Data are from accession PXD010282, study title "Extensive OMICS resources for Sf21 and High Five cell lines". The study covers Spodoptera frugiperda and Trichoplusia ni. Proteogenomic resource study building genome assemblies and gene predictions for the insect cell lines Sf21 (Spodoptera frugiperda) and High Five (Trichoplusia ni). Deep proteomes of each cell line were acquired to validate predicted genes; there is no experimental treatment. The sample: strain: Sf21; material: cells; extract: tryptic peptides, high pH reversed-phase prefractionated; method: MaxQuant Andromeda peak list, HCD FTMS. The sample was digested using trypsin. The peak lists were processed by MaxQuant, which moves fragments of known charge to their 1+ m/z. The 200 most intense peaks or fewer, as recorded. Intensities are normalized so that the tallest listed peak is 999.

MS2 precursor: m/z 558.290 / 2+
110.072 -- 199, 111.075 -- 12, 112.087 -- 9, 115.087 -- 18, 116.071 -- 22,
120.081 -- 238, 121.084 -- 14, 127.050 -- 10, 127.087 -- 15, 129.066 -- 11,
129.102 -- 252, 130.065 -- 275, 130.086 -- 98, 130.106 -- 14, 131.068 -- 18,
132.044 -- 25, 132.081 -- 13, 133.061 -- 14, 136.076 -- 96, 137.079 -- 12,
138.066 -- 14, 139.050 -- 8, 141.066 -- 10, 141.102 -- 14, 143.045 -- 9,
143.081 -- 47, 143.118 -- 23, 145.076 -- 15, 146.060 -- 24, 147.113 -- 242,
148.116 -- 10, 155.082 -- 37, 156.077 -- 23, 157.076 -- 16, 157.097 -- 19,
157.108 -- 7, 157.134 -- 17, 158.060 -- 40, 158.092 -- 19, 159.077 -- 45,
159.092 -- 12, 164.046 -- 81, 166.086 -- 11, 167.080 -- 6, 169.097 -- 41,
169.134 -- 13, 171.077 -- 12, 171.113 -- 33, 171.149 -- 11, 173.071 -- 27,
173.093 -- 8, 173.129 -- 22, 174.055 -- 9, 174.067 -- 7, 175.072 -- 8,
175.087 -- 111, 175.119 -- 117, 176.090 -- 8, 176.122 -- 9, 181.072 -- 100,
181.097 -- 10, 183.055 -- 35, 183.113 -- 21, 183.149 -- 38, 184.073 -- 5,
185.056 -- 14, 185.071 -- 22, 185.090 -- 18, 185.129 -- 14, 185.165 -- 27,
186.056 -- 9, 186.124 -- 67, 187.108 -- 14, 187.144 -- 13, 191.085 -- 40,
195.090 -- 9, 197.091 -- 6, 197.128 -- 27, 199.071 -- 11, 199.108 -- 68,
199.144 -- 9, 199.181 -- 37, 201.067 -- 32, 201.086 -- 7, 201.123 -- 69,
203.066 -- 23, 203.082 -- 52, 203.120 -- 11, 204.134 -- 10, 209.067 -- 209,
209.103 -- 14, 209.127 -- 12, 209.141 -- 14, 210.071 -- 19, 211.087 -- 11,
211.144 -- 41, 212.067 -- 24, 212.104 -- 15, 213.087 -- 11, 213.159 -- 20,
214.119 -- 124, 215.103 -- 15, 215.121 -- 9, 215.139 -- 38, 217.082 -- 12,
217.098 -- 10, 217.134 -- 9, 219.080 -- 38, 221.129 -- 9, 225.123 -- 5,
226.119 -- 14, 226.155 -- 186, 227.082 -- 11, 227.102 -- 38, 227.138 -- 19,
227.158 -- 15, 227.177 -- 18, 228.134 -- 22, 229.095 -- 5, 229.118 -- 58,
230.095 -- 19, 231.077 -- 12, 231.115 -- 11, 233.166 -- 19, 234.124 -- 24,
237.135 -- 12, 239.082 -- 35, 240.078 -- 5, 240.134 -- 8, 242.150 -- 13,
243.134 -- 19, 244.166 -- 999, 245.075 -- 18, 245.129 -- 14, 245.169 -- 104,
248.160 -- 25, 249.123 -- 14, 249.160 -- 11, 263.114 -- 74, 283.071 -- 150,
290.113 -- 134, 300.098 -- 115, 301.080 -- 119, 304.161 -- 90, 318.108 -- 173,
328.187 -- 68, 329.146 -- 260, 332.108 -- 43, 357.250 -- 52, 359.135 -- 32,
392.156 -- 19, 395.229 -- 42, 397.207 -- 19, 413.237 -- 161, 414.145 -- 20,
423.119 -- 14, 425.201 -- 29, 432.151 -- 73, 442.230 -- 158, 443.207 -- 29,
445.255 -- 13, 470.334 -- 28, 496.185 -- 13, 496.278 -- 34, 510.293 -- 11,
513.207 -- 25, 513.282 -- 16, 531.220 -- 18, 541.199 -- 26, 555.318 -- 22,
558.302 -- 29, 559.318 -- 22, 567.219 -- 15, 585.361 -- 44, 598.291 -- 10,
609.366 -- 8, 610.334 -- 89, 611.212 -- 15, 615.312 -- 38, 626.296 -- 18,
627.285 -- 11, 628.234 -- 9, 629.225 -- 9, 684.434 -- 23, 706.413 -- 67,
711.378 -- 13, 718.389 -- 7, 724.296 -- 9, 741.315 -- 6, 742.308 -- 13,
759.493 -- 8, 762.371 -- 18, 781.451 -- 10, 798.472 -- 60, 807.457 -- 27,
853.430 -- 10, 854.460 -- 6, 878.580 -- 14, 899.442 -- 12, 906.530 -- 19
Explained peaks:
* 129.10 = y1-H2O
* 130.09 = y1-NH3
* 130.11 = y1-H2O isotope
* 147.11 = y1
* 148.12 = y1 isotope
* 159.09 = immonium W
* 226.16 = y2-H2O
* 227.14 = y2-NH3
* 244.17 = y2
* 245.17 = y2 isotope
* 290.11 = a2
* 300.10 = b2-H2O
* 318.11 = b2
* 328.19 = VDL internal
* 329.15 = NVD internal
* 357.25 = y3
* 414.15 = b3-H2O
* 432.15 = b3
* 442.23 = NVDL internal
* 470.33 = y4
* 513.21 = b4-H2O
* 531.22 = b4
* 585.36 = y5
* 628.23 = b5-H2O
* 629.23 = b5-NH3
* 684.43 = y6
* 741.32 = b6-H2O
* 742.31 = b6-NH3
* 781.45 = y7-NH3
* 798.47 = y7
Peptide: DW(ox)NVDLIPK
Confidence in the match: likely, 75%
Alternative assignments: none in contention
Measured neutral mass: 1114.565 Da